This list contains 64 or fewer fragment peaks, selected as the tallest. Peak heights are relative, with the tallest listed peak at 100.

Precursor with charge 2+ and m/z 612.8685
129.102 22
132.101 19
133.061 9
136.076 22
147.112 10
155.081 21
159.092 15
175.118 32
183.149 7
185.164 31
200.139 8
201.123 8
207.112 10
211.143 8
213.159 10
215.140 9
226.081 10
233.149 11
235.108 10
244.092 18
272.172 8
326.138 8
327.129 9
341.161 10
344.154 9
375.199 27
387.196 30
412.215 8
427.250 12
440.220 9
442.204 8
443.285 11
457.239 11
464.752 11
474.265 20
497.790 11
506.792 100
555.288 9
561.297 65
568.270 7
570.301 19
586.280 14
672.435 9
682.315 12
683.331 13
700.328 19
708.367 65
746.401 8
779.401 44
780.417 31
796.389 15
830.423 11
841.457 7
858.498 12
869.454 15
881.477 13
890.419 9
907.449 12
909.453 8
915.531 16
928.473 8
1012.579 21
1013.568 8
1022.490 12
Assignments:
ion	m/z
y1 +I	132.101
y2 +T	233.149
y4 +PI	443.285
y7 +WTK	858.498
y8 +G	915.531
y9 +P	1012.579
y9++	506.792
b2 +LV	213.159
y2-H2O	215.140
y9-H2O++	497.790
a2	185.164
int(PGW)	341.161
int(PGWT)	442.204
int(PGWTK)	570.301
immonium W	159.092
Match: LVPGWTKPITI (99%)
PTMs: none
Chemical formula: C60H97N13O14
Calculated monoisotopic mass: 1223.7278 Da
Error: -4.4 ppm
Share of listed intensity explained: 28%
Source protein: Isocitrate dehydrogenase [NADP] (Idh2, G3IHC0)
Location: 160-170

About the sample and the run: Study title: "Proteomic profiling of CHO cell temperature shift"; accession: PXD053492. Taxonomy: Cricetulus griseus. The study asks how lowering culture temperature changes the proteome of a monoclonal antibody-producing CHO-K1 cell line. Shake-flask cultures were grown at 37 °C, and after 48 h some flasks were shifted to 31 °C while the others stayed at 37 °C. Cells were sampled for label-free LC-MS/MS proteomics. Sample conditions: strain: CHO-K1 (monoclonal antibody producing); material: cells; medium: SFM-II; treatment: temperature shift to 31 °C. The digesting enzyme was trypsin. Tandem mass spectra were obtained on Orbitrap Eclipse by means of HCD fragmentation.